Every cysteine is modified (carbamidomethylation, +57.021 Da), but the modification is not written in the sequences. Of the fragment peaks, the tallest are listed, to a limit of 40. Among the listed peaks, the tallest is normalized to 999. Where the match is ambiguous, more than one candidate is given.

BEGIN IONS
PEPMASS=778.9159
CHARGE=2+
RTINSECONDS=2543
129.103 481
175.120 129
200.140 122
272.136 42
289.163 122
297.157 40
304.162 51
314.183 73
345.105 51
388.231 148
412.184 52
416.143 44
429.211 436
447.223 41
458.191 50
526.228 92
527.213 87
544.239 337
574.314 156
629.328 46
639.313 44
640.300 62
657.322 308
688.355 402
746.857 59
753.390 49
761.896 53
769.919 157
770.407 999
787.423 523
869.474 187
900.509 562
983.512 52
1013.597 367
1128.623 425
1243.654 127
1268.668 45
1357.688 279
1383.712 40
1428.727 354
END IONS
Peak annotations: y1 +R (175.12), y2 +N (289.16), y3 +V (388.23), y4 +W (574.31), y5 +N (688.36), y6 +V (787.42), y7 +I (900.51), y8 +I (1013.60), y9 +D (1128.62), y10 +D (1243.65), y11 +N (1357.69), y12 +A (1428.73), b2 +KA (200.14), b3 +N (314.18), b4 +D (429.21), b5 +D (544.24), b6 +I (657.32), b7 +I (770.41), b8 +V (869.47), b9 +N (983.51), b11 +WV (1268.67), y2-NH3 (272.14), b3-NH3 (297.16), b4-NH3 (412.18), b5-H2O (526.23), b5-NH3 (527.21), b6-H2O (639.31), b6-NH3 (640.30), a6 (629.33), internal NDD (345.11), internal ANDD (416.14), internal NDDI (458.19)
Possible identities:
1. KANDDIIVNWVNR - 0.99
Molecular formula: C68H109N21O21; Precursor mass error: +4.2 ppm; Share of listed intensity explained: 88%; Cleavages seen: 12 of 12; Protein match: Plastin-3 (PLS3, P13797); Taxon: Homo sapiens; Measured neutral mass: 1555.817 Da

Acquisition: The sample analysed here came from Homo sapiens. These are HCD spectra.